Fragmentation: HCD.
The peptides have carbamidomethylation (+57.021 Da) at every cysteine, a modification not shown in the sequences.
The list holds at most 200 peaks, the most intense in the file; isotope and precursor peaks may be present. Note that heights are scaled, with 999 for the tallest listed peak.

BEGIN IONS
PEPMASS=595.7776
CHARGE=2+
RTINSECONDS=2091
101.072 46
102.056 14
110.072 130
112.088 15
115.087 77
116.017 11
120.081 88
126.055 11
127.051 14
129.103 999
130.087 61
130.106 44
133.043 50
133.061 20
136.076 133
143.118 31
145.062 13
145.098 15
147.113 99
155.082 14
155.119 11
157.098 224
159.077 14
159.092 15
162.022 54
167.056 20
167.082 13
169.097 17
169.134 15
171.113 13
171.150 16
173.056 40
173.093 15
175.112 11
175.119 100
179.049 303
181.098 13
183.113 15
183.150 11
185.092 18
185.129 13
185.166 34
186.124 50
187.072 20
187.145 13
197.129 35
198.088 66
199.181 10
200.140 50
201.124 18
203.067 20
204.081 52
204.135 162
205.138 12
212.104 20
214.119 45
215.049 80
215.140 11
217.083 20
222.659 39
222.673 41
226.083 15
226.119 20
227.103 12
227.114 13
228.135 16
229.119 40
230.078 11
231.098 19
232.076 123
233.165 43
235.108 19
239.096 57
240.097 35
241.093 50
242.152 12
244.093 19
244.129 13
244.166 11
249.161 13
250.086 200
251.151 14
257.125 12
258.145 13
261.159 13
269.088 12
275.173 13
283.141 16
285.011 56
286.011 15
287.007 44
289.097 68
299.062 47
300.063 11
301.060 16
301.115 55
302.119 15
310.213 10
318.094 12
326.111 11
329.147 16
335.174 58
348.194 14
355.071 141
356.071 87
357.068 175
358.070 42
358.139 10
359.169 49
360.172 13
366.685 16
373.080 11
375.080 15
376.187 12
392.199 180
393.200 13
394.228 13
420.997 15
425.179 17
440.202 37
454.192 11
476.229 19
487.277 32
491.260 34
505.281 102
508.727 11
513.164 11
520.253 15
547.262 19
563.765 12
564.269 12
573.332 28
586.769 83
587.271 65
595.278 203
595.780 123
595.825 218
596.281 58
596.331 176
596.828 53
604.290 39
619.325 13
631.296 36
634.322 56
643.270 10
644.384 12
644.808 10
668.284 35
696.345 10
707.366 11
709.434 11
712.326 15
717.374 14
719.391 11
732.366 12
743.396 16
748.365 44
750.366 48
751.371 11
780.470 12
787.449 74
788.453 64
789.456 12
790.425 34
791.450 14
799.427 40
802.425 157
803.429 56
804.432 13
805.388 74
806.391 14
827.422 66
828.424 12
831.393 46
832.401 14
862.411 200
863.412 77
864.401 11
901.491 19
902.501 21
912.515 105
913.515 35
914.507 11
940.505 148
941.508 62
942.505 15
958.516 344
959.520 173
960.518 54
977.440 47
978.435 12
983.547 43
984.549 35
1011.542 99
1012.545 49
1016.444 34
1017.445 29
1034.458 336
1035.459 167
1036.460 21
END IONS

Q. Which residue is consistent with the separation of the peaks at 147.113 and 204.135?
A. The match is glycine (G): gap 57.022, residue mass 57.021.

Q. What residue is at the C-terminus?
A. Lysine, i.e. K.

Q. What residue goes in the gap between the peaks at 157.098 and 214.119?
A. The spacing comes out at 57.021. That corresponds to glycine (G), residue mass 57.021.

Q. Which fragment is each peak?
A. 129.103 a(2), 1034.458 y(11), 157.098 b(2), 862.411 y(9), 392.199 y(4), 1035.459 y(11) iso1, 204.135 y(2), 595.780 precursor++, 505.281 y(5), 147.113 y(1), 586.769 precursor-H2O++, 863.412 y(9) iso1, 805.388 y(8), 587.271 precursor-H2O++ iso1, 130.087 y(1)-NH3, 335.174 y(3), 596.281 precursor++ iso1, 634.322 y(6), 301.115 internal-GNE, 186.124 a(3), 977.440 y(10), 214.119 b(3), 748.365 y(7), 130.106 a(2) iso1, 1016.444 y(11)-H2O, 1017.445 y(11)-H2O iso1, 1036.460 y(11) iso2, 425.179 b(6)-H2O, 329.147 b(4), 302.119 internal-GNE iso1, 102.056 E immonium, 806.391 y(8) iso1, 393.200 y(4) iso1, 205.138 y(2) iso1, 978.435 y(10) iso1, 508.727 y(11)-H2O++, 230.078 internal-GDG, 358.139 internal-GGNE

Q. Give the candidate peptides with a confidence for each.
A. GVGDGGNELGMGK [confident]

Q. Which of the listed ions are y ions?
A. y1, y2, y3, y4, y5, y6, y7, y8, y9, y10 and y11.

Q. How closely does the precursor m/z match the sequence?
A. Calculation gives m/z 595.7771, hence an error of +0.8 ppm.

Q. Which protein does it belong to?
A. D-glutamate cyclase, mitochondrial (DGLUCY, Q7Z3D6), residues 477 to 489.